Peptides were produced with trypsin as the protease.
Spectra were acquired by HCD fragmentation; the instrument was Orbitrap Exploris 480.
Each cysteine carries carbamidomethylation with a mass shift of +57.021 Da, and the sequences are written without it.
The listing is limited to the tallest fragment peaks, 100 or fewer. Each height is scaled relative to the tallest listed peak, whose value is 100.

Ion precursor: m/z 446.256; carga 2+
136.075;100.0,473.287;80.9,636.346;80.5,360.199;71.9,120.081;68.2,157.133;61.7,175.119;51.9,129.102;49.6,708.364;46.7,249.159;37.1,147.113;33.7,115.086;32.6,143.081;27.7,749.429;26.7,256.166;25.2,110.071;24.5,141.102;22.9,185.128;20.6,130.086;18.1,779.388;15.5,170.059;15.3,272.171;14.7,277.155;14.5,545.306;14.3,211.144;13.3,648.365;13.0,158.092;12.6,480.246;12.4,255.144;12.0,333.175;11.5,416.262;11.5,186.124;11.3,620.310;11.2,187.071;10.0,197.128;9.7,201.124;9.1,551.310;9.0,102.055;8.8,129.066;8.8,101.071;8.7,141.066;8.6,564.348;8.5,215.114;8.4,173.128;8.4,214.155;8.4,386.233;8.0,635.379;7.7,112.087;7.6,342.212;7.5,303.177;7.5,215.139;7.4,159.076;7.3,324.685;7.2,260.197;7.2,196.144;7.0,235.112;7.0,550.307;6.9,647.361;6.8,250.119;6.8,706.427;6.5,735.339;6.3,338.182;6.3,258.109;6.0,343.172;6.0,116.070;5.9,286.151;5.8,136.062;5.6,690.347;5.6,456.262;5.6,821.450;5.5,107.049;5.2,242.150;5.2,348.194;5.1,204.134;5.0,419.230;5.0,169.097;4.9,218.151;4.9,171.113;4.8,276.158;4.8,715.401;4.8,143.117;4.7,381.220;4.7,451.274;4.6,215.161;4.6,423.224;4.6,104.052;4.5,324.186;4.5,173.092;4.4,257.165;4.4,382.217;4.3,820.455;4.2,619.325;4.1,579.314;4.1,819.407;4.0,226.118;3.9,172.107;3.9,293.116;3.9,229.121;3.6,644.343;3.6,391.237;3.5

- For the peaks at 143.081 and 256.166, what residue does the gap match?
  That is a gap of 113.085, so it matches leucine or isoleucine (L/I) (residue mass 113.084).

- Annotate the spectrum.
  * 112.087 = immonium R-NH3
* 115.086 = a2+
* 136.075 = immonium Y
* 143.081 = b2+
* 158.092 = y1-NH3+
* 175.119 = y1+
* 215.114 = y2-NH3+
* 242.150 = internal-LGA
* 256.166 = b3+
* 286.151 = y3-NH3+
* 303.177 = y3+
* 343.172 = y4-NH3+
* 348.194 = internal-ALY
* 360.199 = y4+
* 419.230 = b4+
* 473.287 = y5+
* 619.325 = y6-NH3+
* 636.346 = y6+
* 749.429 = y7+

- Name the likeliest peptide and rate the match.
  AALYLGAGR (almost certain)

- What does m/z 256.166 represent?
  The peak at m/z 256.166 belongs to b3+, i.e. the first 3 residues (AAL), charge 1+.

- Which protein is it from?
  Bifunctional NAD(P)H-hydrate repair enzyme (nnrD, Q1LM69), residues 293 to 301.